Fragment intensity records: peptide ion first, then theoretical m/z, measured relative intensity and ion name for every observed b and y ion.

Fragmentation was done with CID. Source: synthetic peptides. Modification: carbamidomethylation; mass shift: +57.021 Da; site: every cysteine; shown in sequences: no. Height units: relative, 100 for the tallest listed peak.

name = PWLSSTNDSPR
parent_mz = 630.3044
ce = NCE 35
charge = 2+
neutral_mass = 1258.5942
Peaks
272.17 = 6 = y2 / 284.14 = 55 = b2 / 359.20 = 22 = y3 / 397.22 = 24 = b3 /
474.23 = 4 = y4 / 484.26 = 9 = b4 / 571.29 = 3 = b5 / 581.78 = 8 = y10^2+ /
588.27 = 8 = y5 / 672.34 = 1 = b6 / 689.32 = 15 = y6 / 776.35 = 23 = y7 /
863.39 = 88 = y8 / 901.41 = 25 = b8 / 976.47 = 100 = y9 / 988.44 = 2 = b9 /
1162.55 = 7 = y10

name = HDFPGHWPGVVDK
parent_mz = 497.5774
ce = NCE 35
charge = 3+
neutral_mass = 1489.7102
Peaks
147.11 = 2 = y1 / 253.09 = 8 = b2 / 262.14 = 4 = y2 / 307.68 = 6 = y6^2+ /
346.15 = 57 = b6^2+ / 361.21 = 2 = y3 / 400.16 = 11 = b3 / 439.19 = 90 = b7^2+ /
460.28 = 6 = y4 / 469.25 = 18 = y8^2+ / 487.72 = 21 = b8^2+ / 516.23 = 2 = b9^2+ /
517.30 = 7 = y5 / 546.29 = 6 = y10^2+ / 554.24 = 12 = b5 / 565.76 = 14 = b10^2+ /
614.35 = 100 = y6 / 615.30 = 33 = b11^2+ / 619.82 = 9 = y11^2+ / 672.81 = 26 = b12^2+ /
677.33 = 16 = y12^2+ / 691.29 = 40 = b6 / 800.43 = 17 = y7 / 877.37 = 5 = b7

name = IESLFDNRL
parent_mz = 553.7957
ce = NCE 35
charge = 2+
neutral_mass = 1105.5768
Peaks
243.13 = 44 = b2 / 288.20 = 4 = y2 / 330.17 = 16 = b3 / 332.67 = 3 = y5^2+ /
389.22 = 1 = y6^2+ / 402.25 = 15 = y3 / 432.73 = 7 = y7^2+ / 443.25 = 16 = b4 /
488.25 = 33 = b8^2+ / 497.25 = 11 = y8^2+ / 517.27 = 69 = y4 / 590.32 = 14 = b5 /
664.34 = 88 = y5 / 705.35 = 6 = b6 / 777.43 = 14 = y6 / 819.39 = 1 = b7 /
864.46 = 100 = y7 / 975.49 = 2 = b8 / 993.50 = 4 = y8

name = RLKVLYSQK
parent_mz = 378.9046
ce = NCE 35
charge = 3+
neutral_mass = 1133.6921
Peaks
135.60 = 7 = b2^2+ / 147.11 = 8 = y1 / 249.18 = 34 = b4^2+ / 263.14 = 3 = y4^2+ /
270.19 = 9 = b2 / 275.17 = 2 = y2 / 305.72 = 36 = b5^2+ / 319.68 = 19 = y5^2+ /
362.20 = 33 = y3 / 369.21 = 12 = y6^2+ / 387.26 = 3 = b6^2+ / 398.29 = 54 = b3 /
430.77 = 3 = b7^2+ / 489.80 = 1 = y8^2+ / 494.80 = 13 = b8^2+ / 497.36 = 28 = b4 /
525.27 = 100 = y4 / 610.44 = 3 = b5 / 638.35 = 31 = y5 / 737.42 = 3 = y6 /
773.50 = 1 = b6

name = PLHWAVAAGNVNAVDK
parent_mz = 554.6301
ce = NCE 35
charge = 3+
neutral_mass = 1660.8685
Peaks
211.14 = 3 = b2 / 216.63 = 1 = y4^2+ / 262.14 = 17 = y2 / 267.64 = 2 = b4^2+ /
273.65 = 1 = y5^2+ / 303.16 = 20 = b5^2+ / 323.18 = 4 = y6^2+ / 348.20 = 7 = b3 /
352.70 = 36 = b6^2+ / 361.21 = 12 = y3 / 380.20 = 19 = y7^2+ / 388.22 = 71 = b7^2+ /
408.71 = 24 = y8^2+ / 423.73 = 74 = b8^2+ / 432.25 = 17 = y4 / 444.23 = 58 = y9^2+ /
452.25 = 52 = b9^2+ / 479.75 = 40 = y10^2+ / 509.27 = 82 = b10^2+ / 529.29 = 36 = y11^2+ /
534.28 = 30 = b4 / 546.29 = 64 = y5 / 558.80 = 21 = b11^2+ / 564.80 = 8 = y12^2+ /
605.32 = 36 = b5 / 615.82 = 15 = b12^2+ / 645.36 = 53 = y6 / 651.34 = 18 = b13^2+ /
657.84 = 17 = y13^2+ / 700.88 = 25 = b14^2+ / 704.39 = 59 = b6 / 726.37 = 17 = y14^2+ /
758.39 = 39 = b15^2+ / 759.40 = 74 = y7 / 775.42 = 62 = b7 / 782.92 = 7 = y15^2+ /
816.42 = 100 = y8 / 846.46 = 26 = b8 / 887.46 = 39 = y9 / 903.48 = 15 = b9 /
958.50 = 24 = y10 / 1017.53 = 9 = b10 / 1057.56 = 2 = y11

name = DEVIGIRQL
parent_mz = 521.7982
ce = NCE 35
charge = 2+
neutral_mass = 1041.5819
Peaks
245.08 = 27 = b2 / 260.16 = 7 = y2 / 344.15 = 38 = b3 / 350.23 = 1 = y6^2+ /
392.22 = 2 = b7^2+ / 399.76 = 12 = y7^2+ / 416.26 = 39 = y3 / 456.25 = 73 = b8^2+ /
457.23 = 71 = b4 / 464.28 = 3 = y8^2+ / 514.25 = 12 = b5 / 529.35 = 15 = y4 /
586.37 = 100 = y5 / 627.33 = 24 = b6 / 699.45 = 45 = y6 / 783.44 = 15 = b7 /
798.52 = 20 = y7 / 911.49 = 9 = b8

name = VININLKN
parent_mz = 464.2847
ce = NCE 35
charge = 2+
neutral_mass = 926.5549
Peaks
133.06 = 3 = y1 / 213.16 = 25 = b2 / 261.16 = 7 = y2 / 327.20 = 12 = b3 /
358.21 = 4 = y6^2+ / 374.24 = 7 = y3 / 398.26 = 7 = b7^2+ / 414.75 = 6 = y7^2+ /
440.29 = 9 = b4 / 488.28 = 16 = y4 / 554.33 = 6 = b5 / 601.37 = 13 = y5 /
667.41 = 18 = b6 / 715.41 = 100 = y6 / 795.51 = 19 = b7 / 828.49 = 3 = y7

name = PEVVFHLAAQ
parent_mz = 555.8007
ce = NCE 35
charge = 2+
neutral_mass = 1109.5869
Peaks
218.11 = 31 = y2 / 227.10 = 44 = b2 / 289.15 = 12 = y3 / 326.17 = 38 = b3 /
355.19 = 12 = b6^2+ / 402.23 = 12 = y4 / 411.73 = 19 = b7^2+ / 425.24 = 44 = b4 /
447.25 = 50 = b8^2+ / 482.77 = 81 = b9^2+ / 539.29 = 56 = y5 / 572.31 = 12 = b5 /
686.36 = 50 = y6 / 709.37 = 38 = b6 / 785.43 = 50 = y7 / 822.45 = 44 = b7 /
884.50 = 81 = y8 / 893.49 = 81 = b8 / 964.53 = 100 = b9 / 1013.54 = 6 = y9

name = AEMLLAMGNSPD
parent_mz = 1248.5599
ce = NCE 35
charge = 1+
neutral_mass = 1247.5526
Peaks
558.30 = 1 = b5 / 620.23 = 8 = y6 / 629.33 = 9 = b6 / 691.27 = 5 = y7 /
760.37 = 17 = b7 / 804.36 = 2 = y8 / 817.39 = 9 = b8 / 917.44 = 1 = y9 /
931.44 = 9 = b9 / 1018.47 = 100 = b10 / 1048.48 = 1 = y10 / 1115.52 = 1 = b11

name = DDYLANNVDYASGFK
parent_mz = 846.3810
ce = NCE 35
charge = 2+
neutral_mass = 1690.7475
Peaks
294.18 = 2 = y2 / 351.20 = 9 = y3 / 394.12 = 28 = b3 / 438.23 = 22 = y4 /
507.21 = 21 = b4 / 509.27 = 21 = y5 / 578.25 = 28 = b5 / 593.28 = 2 = y11^2+ /
649.82 = 11 = y12^2+ / 672.34 = 23 = y6 / 692.29 = 8 = b6 / 731.35 = 34 = y13^2+ /
787.36 = 74 = y7 / 788.87 = 15 = y14^2+ / 806.33 = 14 = b7 / 886.43 = 38 = y8 /
905.40 = 27 = b8 / 1000.47 = 41 = y9 / 1020.43 = 8 = b9 / 1114.52 = 97 = y10 /
1183.49 = 9 = b10 / 1185.55 = 100 = y11 / 1254.53 = 13 = b11 / 1298.64 = 19 = y12 /
1341.56 = 7 = b12 / 1398.58 = 2 = b13 / 1545.65 = 9 = b14

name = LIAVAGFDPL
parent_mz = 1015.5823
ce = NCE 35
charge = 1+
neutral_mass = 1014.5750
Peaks
298.21 = 1 = b3 / 344.18 = 2 = y3 / 397.28 = 4 = b4 / 468.32 = 9 = b5 /
525.34 = 5 = b6 / 548.27 = 2 = y5 / 619.31 = 22 = y6 / 672.41 = 25 = b7 /
718.38 = 9 = y7 / 787.43 = 100 = b8 / 789.41 = 6 = y8 / 884.49 = 2 = b9

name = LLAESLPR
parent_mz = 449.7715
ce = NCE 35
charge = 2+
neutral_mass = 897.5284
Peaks
227.18 = 34 = b2 / 272.17 = 10 = y2 / 298.21 = 7 = b3 / 336.69 = 2 = y6^2+ /
385.26 = 6 = y3 / 393.23 = 3 = y7^2+ / 427.26 = 8 = b4 / 472.29 = 16 = y4 /
514.29 = 3 = b5 / 601.33 = 17 = y5 / 627.37 = 5 = b6 / 672.37 = 100 = y6 /
785.45 = 3 = y7

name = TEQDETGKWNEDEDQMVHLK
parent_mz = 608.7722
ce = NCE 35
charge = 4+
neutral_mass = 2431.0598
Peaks
231.10 = 9 = b2 / 260.20 = 2 = y2 / 359.16 = 2 = b3 / 378.22 = 2 = y6^2+ /
397.26 = 4 = y3 / 435.73 = 2 = y7^2+ / 474.18 = 2 = b4 / 496.32 = 6 = y4 /
500.25 = 3 = y8^2+ / 515.23 = 3 = y12^3+ / 538.24 = 1 = b9^2+ / 557.76 = 2 = y9^2+ /
557.93 = 2 = y13^3+ / 576.94 = 2 = y14^3+ / 627.36 = 5 = y5 / 653.64 = 6 = y16^3+ /
679.31 = 3 = y11^2+ / 691.98 = 24 = y17^3+ / 704.27 = 1 = b6 / 717.29 = 4 = b12^2+ /
724.96 = 2 = b18^3+ / 734.66 = 100 = y18^3+ / 755.42 = 3 = y6 / 762.66 = 1 = b19^3+ /
772.35 = 10 = y12^2+ / 777.68 = 11 = y19^3+ / 781.82 = 3 = b13^2+ / 839.33 = 3 = b14^2+ /
864.90 = 3 = y14^2+ / 870.45 = 2 = y7 / 903.36 = 3 = b15^2+ / 915.43 = 2 = y15^2+ /
1037.46 = 1 = y17^2+

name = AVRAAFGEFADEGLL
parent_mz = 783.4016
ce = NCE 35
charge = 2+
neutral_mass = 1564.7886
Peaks
245.19 = 2 = y2 / 302.21 = 5 = y3 / 327.21 = 4 = b3 / 398.25 = 2 = b4 /
431.25 = 3 = y4 / 469.29 = 9 = b5 / 546.28 = 4 = y5 / 568.28 = 5 = b11^2+ /
616.36 = 15 = b6 / 617.31 = 9 = y6 / 632.80 = 10 = b12^2+ / 661.31 = 37 = b13^2+ /
673.38 = 6 = b7 / 698.35 = 3 = y13^2+ / 717.85 = 100 = b14^2+ / 764.38 = 13 = y7 /
802.42 = 20 = b8 / 893.43 = 1 = y8 / 949.49 = 16 = b9 / 950.45 = 14 = y9 /
1020.53 = 21 = b10 / 1097.52 = 8 = y10 / 1135.55 = 11 = b11 / 1168.55 = 2 = y11 /
1239.59 = 3 = y12 / 1264.60 = 11 = b12 / 1321.62 = 11 = b13